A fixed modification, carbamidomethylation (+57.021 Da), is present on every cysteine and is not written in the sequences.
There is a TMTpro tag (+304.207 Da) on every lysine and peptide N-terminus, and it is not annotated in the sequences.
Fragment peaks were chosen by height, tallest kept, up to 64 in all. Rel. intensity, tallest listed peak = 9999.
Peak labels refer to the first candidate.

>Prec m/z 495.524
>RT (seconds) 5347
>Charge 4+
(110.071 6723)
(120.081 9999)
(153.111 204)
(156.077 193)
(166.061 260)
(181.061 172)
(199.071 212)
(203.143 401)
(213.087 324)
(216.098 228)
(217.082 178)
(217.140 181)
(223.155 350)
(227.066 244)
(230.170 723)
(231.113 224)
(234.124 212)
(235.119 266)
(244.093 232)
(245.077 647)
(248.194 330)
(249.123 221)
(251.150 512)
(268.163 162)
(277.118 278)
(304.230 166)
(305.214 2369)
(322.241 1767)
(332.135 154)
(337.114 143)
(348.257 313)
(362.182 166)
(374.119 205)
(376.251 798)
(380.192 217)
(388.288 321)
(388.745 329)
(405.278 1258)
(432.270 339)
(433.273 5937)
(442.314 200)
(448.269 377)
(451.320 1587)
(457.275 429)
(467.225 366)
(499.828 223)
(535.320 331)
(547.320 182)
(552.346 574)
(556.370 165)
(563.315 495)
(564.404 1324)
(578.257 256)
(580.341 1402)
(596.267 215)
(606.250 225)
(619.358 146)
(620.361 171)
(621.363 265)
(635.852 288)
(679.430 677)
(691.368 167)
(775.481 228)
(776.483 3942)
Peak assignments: 451.320 y(1) +K, 564.404 y(2) +L, 679.430 y(3) +D, 776.483 y(4) +P, 388.745 y(4) 2+, 457.275 y(5) 2+ +H, 635.852 y(8) 2+ +DEL, 433.273 b(1) +Q, 580.341 b(2) +F, 448.269 y(5)-H2O 2+, 563.315 b(2)-NH3, 691.368 b(3)-H2O, 405.278 a(1), 552.346 a(2), 213.087 int PD, 217.082 int ED-CO, 223.155 int LH-CO, 227.066 int ED-H2O, 235.119 int HP, 245.077 int ED, 249.123 int FE-CO, 251.150 int LH, 277.118 int FE, 362.182 int ELH-H2O, 374.119 int EDE, 380.192 int ELH, 110.071 H immonium, 120.081 F immonium, 305.214 tag ion
Leading candidate: QFEDELHPDLK (prob. 0.99)
PTMs: only the fixed ones
Formula: C77[13C]14H141N17[15N]4O27
Matched intensity: 79%
Backbone bonds with an ion: 8 of 10
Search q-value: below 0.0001
Source protein: Peptidyl-prolyl cis-trans isomerase-like 1 (PPIL1, Q9Y3C6)
Position in protein: 81-91
Observed mass: 1978.067 Da
Order taken from the database: D4-L6

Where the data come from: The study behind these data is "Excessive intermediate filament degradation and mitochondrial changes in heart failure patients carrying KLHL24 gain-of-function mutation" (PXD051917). Species sampled: Homo sapiens. Digested with trypsin. Mass spectrometer Orbitrap Exploris 480, fragmentation HCD.